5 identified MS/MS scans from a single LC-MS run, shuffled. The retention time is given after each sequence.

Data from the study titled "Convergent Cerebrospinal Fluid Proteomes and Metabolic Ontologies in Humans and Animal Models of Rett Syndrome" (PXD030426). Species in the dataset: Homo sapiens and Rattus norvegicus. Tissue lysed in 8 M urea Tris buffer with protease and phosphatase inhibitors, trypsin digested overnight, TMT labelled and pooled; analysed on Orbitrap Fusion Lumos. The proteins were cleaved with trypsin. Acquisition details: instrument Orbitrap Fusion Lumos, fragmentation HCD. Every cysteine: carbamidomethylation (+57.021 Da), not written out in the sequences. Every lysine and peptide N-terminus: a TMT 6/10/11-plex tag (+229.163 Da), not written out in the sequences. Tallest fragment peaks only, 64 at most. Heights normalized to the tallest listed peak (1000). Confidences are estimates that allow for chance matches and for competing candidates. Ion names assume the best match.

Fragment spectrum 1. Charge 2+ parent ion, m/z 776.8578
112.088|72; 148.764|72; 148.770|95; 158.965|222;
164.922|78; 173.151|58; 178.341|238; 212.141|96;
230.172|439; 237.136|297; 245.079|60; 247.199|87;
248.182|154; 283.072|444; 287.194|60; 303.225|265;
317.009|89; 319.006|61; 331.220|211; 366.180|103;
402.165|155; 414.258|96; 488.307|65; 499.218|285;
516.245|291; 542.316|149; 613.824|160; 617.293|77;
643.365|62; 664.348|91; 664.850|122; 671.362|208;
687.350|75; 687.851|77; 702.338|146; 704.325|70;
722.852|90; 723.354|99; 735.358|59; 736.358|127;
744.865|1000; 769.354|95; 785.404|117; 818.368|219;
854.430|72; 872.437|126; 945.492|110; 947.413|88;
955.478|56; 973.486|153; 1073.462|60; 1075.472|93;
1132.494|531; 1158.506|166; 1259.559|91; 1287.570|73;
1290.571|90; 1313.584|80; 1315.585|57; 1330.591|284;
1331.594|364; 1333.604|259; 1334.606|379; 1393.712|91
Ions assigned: 112.088 is imm R-NH3, 230.172 is intact tag, 245.079 is y2-H2O, 303.225 is a1, 331.220 is b1, 402.165 is y3-NH3, 414.258 is b2-CH4SO, 499.218 is y4-NH3, 516.245 is y4, 542.316 is b3-CH4SO, 617.293 is y5, 671.362 is b4-CH4SO, 704.325 is y6, 735.358 is b4, 744.865 is prec-CH4SO^2, 785.404 is b5-CH4SO, 818.368 is y7, 872.437 is b6-CH4SO, 947.413 is y8, 973.486 is b7-CH4SO, 1075.472 is y9, 1158.506 is y10-CH4SO
ID: TM(+15.99)QENSTPRED [99%]
RT (min): 18.3

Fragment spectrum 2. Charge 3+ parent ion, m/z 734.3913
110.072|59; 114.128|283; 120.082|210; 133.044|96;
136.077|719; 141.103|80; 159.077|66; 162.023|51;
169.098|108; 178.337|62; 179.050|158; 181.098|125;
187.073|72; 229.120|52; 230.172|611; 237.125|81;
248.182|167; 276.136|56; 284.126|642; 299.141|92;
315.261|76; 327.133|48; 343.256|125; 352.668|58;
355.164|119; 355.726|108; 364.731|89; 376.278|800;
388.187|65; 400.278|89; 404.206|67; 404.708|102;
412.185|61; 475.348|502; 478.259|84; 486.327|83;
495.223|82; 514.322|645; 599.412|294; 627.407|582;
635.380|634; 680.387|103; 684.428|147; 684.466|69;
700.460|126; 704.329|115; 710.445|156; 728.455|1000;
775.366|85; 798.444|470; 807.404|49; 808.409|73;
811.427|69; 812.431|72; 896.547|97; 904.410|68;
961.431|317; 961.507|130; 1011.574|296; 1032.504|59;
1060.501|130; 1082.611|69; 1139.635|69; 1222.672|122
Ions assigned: 133.044 is imm C(cam), 136.077 is imm Y, 141.103 is internal-PA-CO, 159.077 is internal-GT, 169.098 is internal-PA, 187.073 is internal-AD, 230.172 is intact tag, 284.126 is internal-PAD, 315.261 is a1, 343.256 is b1, 355.164 is internal-PADA, 376.278 is y1, 400.278 is b2, 412.185 is internal-PADAG, 475.348 is y2, 486.327 is a3, 514.322 is b3, 599.412 is a4, 627.407 is b4, 635.380 is y3, 700.460 is a5, 710.445 is b5-H2O, 728.455 is b5, 798.444 is y4, 896.547 is b7, 961.507 is y5, 1011.574 is b8, 1082.611 is b9, 1139.635 is b10, 1222.672 is b11-H2O
ID: IGNITPADAGTYYCVK [99%]
RT (min): 76.6

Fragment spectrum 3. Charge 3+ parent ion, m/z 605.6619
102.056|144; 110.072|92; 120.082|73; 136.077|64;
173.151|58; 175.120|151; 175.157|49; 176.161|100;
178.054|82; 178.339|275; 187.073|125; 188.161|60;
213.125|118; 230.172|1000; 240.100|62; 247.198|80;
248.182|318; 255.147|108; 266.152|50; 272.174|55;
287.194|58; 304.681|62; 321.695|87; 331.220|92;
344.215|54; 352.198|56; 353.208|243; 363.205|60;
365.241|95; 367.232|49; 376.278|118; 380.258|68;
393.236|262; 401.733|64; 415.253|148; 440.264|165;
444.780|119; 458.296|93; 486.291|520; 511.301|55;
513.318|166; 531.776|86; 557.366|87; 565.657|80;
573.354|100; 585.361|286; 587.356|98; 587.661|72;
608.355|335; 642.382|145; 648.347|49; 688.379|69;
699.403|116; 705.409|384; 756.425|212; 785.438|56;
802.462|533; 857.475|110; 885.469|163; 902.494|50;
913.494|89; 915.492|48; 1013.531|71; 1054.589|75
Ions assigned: 102.056 is imm E, 175.120 is y1, 187.073 is internal-GE, 230.172 is intact tag, 255.147 is y2-NH3, 266.152 is internal-PPA, 272.174 is y2, 287.194 is b1, 304.681 is y6^2, 344.215 is b2, 353.208 is y7^2, 363.205 is internal-PPPA, 401.733 is y8^2, 415.253 is b3, 440.264 is y4, 458.296 is a4, 486.291 is b4, 511.301 is y5, 557.366 is a5, 585.361 is b5, 608.355 is y6, 642.382 is b6, 688.379 is y7-NH3, 699.403 is b7, 705.409 is y7, 756.425 is b8, 785.438 is y8-NH3, 802.462 is y8, 857.475 is a9, 885.469 is b9, 913.494 is y9-NH3, 1013.531 is b10
ID: GGAAVGGGEQPPPAPAPR [99%]
RT (min): 34.4

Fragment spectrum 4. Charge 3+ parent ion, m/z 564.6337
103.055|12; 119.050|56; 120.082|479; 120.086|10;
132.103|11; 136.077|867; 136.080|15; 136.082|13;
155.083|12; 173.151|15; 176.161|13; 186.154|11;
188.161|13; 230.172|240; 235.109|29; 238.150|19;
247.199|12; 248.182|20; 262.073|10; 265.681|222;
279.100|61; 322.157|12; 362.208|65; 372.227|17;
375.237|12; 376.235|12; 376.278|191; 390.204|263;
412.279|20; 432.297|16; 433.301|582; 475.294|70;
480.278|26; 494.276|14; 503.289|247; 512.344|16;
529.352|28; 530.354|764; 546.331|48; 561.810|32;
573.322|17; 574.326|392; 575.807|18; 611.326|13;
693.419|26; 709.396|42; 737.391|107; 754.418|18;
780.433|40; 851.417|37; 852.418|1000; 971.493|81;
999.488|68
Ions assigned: 120.082 is imm F, 136.077 is imm Y, 155.083 is internal-PG, 230.172 is intact tag, 235.109 is internal-AY, 265.681 is y3^2, 279.100 is internal-YD, 362.208 is a1, 376.278 is y1, 390.204 is b1, 433.301 is y2, 475.294 is a2, 503.289 is b2, 512.344 is y3-H2O, 530.354 is y3, 546.331 is a3, 574.326 is b3, 693.419 is y4, 709.396 is a4, 737.391 is b4, 852.418 is b5, 971.493 is a6, 999.488 is b6
ID: CLAYDFYPGK [99%]
RT (min): 78.1

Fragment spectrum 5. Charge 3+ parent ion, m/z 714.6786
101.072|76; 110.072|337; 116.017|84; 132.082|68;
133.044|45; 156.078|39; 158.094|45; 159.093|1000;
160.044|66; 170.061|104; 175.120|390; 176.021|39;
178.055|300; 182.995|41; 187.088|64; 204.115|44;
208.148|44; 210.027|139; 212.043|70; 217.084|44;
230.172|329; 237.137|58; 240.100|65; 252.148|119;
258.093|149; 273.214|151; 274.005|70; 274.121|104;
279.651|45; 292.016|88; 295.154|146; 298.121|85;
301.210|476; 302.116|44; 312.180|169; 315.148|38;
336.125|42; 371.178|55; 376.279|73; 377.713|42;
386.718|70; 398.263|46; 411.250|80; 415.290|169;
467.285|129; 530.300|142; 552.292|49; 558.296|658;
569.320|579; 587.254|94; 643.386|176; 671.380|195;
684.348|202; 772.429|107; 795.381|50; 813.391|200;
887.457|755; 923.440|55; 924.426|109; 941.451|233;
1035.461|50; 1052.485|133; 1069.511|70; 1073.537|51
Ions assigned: 101.072 is imm Q, 110.072 is imm H, 133.044 is imm C(cam), 158.094 is y1-NH3, 159.093 is imm W, 175.120 is y1, 217.084 is internal-TD, 230.172 is intact tag, 237.137 is internal-VH, 258.093 is internal-PC, 273.214 is a1, 274.121 is internal-DW-CO, 295.154 is y2-NH3, 301.210 is b1, 302.116 is internal-DW, 312.180 is y2, 315.148 is internal-WQ, 371.178 is internal-PCI, 398.263 is b2, 411.250 is y3, 530.300 is a3, 552.292 is y5-NH3, 558.296 is b3, 569.320 is y5, 587.254 is internal-PCITD, 643.386 is a4, 671.380 is b4, 684.348 is y6, 772.429 is b5, 795.381 is y7-H2O, 813.391 is y7, 887.457 is b6, 923.440 is y8-H2O, 924.426 is y8-NH3, 941.451 is y8, 1052.485 is y9-NH3, 1069.511 is y9, 1073.537 is b7
ID: APCITDWQQEDGTVHR [99%]
RT (min): 56.7